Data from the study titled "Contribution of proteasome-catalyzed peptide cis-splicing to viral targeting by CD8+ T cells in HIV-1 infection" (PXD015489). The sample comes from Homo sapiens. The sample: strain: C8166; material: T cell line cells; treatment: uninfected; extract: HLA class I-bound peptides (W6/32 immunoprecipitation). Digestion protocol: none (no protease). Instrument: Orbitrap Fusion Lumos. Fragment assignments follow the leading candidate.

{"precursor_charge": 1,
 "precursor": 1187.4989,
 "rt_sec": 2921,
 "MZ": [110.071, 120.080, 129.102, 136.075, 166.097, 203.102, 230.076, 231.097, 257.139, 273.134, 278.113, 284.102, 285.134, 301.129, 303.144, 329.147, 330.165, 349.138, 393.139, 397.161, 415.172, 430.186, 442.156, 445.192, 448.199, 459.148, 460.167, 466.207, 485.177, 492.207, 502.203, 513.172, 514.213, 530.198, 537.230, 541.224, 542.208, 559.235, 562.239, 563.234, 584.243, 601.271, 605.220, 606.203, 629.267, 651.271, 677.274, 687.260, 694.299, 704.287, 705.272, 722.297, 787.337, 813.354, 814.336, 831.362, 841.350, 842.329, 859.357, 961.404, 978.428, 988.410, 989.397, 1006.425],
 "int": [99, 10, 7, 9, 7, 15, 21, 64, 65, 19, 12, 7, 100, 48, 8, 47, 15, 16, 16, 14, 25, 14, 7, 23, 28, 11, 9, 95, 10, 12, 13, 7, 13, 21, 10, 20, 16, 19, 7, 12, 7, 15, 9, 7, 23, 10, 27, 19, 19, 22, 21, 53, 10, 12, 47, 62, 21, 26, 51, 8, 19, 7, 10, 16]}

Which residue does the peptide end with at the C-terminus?
Y (tyrosine).

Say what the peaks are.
[(329.147, "y2 +FY"), (466.207, "y3 +H"), (629.267, "y4 +Y"), (231.097, "b2 +TE"), (330.165, "b3 +V"), (445.192, "b4 +D"), (559.235, "b5 +N"), (722.297, "b6 +Y"), (859.357, "b7 +H"), (1006.425, "b8 +F"), (448.199, "y3-18"), (541.224, "b5-18"), (542.208, "b5-17"), (704.287, "b6-18"), (705.272, "b6-17"), (841.350, "b7-18"), (842.329, "b7-17"), (988.410, "b8-18"), (989.397, "b8-17"), (203.102, "a2"), (694.299, "a6"), (831.362, "a7"), (978.428, "a8"), (230.076, "internal DN"), (257.139, "internal HF-28"), (273.134, "internal YH-28"), (278.113, "internal NY"), (285.134, "internal HF"), (301.129, "internal YH"), (393.139, "internal DNY"), (415.172, "internal NYH"), (492.207, "internal VDNY"), (530.198, "internal DNYH"), (562.239, "internal NYHF"), (110.071, "Imm-H"), (120.080, "Imm-F"), (136.075, "Imm-Y")]

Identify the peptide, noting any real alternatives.
* TEVDNYHFY [0.99]

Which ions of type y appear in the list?
y2, y3 and y4.

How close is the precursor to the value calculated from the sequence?
The expected m/z is 1187.5004, making the error -1.2 ppm.